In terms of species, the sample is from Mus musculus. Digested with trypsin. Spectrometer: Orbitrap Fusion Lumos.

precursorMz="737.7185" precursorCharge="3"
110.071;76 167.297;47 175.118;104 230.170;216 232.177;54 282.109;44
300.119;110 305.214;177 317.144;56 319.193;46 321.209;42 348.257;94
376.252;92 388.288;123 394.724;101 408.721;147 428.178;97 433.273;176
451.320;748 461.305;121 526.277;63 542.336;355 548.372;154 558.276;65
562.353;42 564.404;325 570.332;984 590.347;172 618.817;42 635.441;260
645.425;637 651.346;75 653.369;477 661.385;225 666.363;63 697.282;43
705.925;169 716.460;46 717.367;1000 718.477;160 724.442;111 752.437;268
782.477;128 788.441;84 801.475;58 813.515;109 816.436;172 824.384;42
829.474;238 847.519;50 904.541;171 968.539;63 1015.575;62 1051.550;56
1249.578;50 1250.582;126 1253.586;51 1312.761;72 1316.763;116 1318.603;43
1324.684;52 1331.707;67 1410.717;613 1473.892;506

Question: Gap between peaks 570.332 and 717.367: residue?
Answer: With a residue mass of 147.035, methionine (M) with oxidation matches the gap of 147.035.

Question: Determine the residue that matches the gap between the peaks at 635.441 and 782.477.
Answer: The peaks are 147.036 apart, matching methionine (M) with oxidation with residue mass 147.035.

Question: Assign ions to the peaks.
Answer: 717.367 is b4, 570.332 is b3, 451.320 is y1, 653.369 is b4-CH4SO, 542.336 is a3, 564.404 is y2, 752.437 is b5-CH4SO, 635.441 is y3, 305.214 is cleaved tag, 433.273 is b2, 816.436 is b5, 904.541 is y6-CH4SO, 718.477 is y4-CH4SO, 408.721 is b5 2+, 782.477 is y4, 300.119 is int PSD, 428.178 is int PSDQ, 348.257 is a1, 376.252 is b1, 788.441 is a5, 110.071 is imm(H), 1331.707 is y10-CH4SO, 558.276 is b8 2+, 968.539 is y6, 1051.550 is b8-CH4SO, 847.519 is y5-CH4SO, 282.109 is int PSD-H2O

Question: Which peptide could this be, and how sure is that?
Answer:
- [+304.2071]-AGHM[+15.9949]VPSDQGEM[+15.9949]ALK[+304.2071] (confidence 99%)

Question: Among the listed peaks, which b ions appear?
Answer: b1, b2, b3, b4, b5 and b8.

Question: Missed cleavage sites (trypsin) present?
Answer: No missed cleavages.